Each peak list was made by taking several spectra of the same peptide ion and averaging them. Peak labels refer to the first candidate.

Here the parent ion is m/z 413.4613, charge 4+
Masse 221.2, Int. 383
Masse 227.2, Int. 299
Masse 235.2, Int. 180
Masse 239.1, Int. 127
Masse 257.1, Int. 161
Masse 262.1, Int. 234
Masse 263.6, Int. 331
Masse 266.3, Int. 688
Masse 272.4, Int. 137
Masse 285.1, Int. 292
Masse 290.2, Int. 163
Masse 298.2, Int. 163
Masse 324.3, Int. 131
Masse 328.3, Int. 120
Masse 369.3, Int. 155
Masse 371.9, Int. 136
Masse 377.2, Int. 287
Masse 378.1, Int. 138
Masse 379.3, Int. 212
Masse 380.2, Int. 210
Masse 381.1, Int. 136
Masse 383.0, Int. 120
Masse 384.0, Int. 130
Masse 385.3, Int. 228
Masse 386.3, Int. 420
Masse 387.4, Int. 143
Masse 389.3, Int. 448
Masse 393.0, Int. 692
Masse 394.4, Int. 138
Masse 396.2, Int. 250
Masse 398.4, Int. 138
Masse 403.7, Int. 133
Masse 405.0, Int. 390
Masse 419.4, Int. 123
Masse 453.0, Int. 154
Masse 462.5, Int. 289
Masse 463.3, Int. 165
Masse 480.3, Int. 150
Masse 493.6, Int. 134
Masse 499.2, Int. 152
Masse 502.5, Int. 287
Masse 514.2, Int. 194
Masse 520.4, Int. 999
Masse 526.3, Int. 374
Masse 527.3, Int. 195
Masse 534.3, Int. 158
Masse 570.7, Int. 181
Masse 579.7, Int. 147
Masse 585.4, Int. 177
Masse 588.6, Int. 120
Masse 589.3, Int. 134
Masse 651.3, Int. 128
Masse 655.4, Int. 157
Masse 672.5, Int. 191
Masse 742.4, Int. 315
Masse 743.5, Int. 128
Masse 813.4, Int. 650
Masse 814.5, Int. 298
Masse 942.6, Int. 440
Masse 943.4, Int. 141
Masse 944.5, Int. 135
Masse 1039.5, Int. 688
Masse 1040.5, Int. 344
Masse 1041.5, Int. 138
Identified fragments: 290.2 y2+ | 389.3 y3+ | 526.3 y4+ | 263.6 y4++ | 655.4 y5+ | 742.4 y6+ | 371.9 y6++ | 813.4 y7+ | 942.6 y8+ | 1039.5 y9+ | 520.4 y9++ | 393.0 y10+++ | 227.2 b2+ | 672.5 b12-H2O++ | 328.3 b3+ or y5++ | 743.5 y6+ isotope | 814.5 y7+ isotope | 943.4 y8+ isotope | 1040.5 y9+ isotope
ID: IITFHPEASEHVDR
Reliability: confident
Alternatives: n/a
Modifications: none
Chemical formula: C73H111N21O23
Calculated mass: 1649.8162 Da
Intensity explained: 44%
From protein: Ribulose-phosphate 3-epimerase (rpe, P0AG07)
Protein positions: 88-101
Stretches of unproven order: T3-F4, D13-R14

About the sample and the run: The biological material was derived from Escherichia coli. Fragmentation mode: HCD. Fragment m/z values are accurate only to about 0.5.